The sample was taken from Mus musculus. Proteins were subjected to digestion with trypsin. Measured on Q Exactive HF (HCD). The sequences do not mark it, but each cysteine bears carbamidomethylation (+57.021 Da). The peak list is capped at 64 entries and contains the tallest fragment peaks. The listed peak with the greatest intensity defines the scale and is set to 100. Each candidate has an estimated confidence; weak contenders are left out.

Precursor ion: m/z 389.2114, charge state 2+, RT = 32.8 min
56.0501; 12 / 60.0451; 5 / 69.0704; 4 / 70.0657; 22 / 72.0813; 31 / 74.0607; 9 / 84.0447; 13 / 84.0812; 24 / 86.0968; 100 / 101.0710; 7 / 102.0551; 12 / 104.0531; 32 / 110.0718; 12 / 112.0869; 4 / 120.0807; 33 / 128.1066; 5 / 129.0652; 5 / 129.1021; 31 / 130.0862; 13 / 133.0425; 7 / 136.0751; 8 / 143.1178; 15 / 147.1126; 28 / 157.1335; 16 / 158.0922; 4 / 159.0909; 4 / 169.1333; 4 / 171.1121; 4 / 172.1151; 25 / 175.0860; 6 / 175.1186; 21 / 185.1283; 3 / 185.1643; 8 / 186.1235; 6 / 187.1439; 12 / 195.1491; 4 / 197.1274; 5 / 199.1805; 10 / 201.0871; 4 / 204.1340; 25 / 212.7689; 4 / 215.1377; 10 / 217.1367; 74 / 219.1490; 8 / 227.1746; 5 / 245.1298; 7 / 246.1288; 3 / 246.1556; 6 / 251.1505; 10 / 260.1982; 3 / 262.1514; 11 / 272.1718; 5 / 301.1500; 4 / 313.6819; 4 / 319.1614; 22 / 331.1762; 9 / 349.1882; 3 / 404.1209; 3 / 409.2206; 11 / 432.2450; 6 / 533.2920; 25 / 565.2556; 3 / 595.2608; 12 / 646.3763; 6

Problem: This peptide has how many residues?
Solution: Its length is 7 residues.

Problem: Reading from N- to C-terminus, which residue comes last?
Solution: K, lysine.

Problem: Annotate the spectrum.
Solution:
y1 +K 147.11
y2 +G 204.13
y3 +D 319.16
y4 +I 432.25
y5 +T 533.29
y6 +I 646.38
b2 +MI 245.13
y1-H2O 129.10
y1-NH3 130.09
y2-H2O 186.12
y3-H2O 301.15
a2 217.14
int IT-CO 187.14
int IT-H2O 197.13
int IT 215.14
imm T 74.06
imm K-NH3 84.08
imm L/I 86.10
imm M 104.05

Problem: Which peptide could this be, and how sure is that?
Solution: MITIDGK
Conf.: almost certain